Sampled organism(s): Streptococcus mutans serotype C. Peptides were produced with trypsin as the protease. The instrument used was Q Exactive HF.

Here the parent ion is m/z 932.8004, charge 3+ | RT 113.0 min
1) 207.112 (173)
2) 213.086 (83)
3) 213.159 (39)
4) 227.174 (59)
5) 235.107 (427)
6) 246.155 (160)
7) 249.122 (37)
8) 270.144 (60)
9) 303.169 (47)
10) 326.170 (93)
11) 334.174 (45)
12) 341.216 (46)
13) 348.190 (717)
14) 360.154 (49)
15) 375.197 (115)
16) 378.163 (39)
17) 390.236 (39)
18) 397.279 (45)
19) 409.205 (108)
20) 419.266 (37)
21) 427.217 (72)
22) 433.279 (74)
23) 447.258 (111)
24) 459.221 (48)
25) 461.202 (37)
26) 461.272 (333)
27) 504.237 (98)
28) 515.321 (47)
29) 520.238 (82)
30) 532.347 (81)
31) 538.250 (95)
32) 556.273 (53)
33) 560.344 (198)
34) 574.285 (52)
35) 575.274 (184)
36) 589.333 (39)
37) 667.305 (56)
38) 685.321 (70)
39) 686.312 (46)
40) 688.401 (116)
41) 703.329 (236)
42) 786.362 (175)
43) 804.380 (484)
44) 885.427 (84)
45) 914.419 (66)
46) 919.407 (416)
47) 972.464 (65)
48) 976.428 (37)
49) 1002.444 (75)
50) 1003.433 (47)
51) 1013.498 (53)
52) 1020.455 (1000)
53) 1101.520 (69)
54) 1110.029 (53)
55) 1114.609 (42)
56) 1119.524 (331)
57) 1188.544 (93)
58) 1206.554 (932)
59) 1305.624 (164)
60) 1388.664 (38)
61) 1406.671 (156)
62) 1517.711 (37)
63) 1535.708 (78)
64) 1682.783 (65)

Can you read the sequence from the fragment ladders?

Precursor at m/z 932.8004 and 3+, hence neutral mass 2795.379 Da.

Start at 19.018 (water plus a proton) and follow the y series from the C-terminus:
y2 246.155: +227.137 = a gap (could be A + R, or L/I + N, or Q + V, in either order)
y3 375.197: +129.042 = E
y4 504.237: +129.040 = E
y5 575.274: +71.037 = A
y6 703.329: +128.055 = Q
y7 804.380: +101.051 = T
y8 919.407: +115.027 = D
y9 1020.455: +101.048 = T
y10 1119.524: +99.069 = V
y11 1206.554: +87.030 = S
y12 1305.624: +99.070 = V
y13 1406.671: +101.047 = T
y14 1535.708: +129.037 = E
y15 1682.783: +147.075 = F
From the final y ion to the full peptide (MH+): 1113.60 = a gap (residues unknown)

b ions: N-terminus first, starting mass one proton (1.007):
b2 235.107: +234.100 = a gap (could be A + Y, or F + S, or H + P, in either order)
b3 348.190: +113.083 = L/I
b4 461.272: +113.082 = L/I
b5 560.344: +99.072 = V
b6 688.401: +128.057 = Q
b ion 1114.609: +426.208 = a gap (residues unknown)

Partial sequence: (234.100 Da)LLVQ(426.208 Da)FETVSVTDTQAEE(227.137 Da). I and L are not distinguished.

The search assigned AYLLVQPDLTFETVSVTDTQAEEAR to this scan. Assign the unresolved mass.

234.100 Da is AY, whose residues add up to 234.100.
426.208 Da is PDLT, whose residues add up to 426.211.
227.137 Da is AR, whose residues add up to 227.138.
Peptide mass: 2795.387 Da (calculated).

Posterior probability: 99%
Ions assigned: 207.112 = a2, 213.086 = PD internal, 213.159 = LV internal, 227.174 = LL internal, 235.107 = b2, 246.155 = y2, 249.122 = TF internal, 326.170 = PDL internal, 341.216 = LVQ internal, 348.190 = b3, 360.154 = TFE-H2O internal, 375.197 = y3, 378.163 = TFE internal, 390.236 = YLL internal, 427.217 = PDLT internal, 433.279 = a4, 461.272 = b4, 504.237 = y4, 532.347 = a5, 560.344 = b5, 574.285 = PDLTF internal, 575.274 = y5, 685.321 = y6-H2O, 686.312 = y6-NH3, 688.401 = b6, 703.329 = y6, 786.362 = y7-H2O, 804.380 = y7, 919.407 = y8, 1002.444 = y9-H2O, 1003.433 = y9-NH3, 1020.455 = y9, 1101.520 = y10-H2O, 1110.029 = y20-H2O²⁺, 1114.609 = b10, 1119.524 = y10, 1188.544 = y11-H2O, 1206.554 = y11, 1305.624 = y12, 1388.664 = y13-H2O, 1406.671 = y13, 1517.711 = y14-H2O, 1535.708 = y14, 1682.783 = y15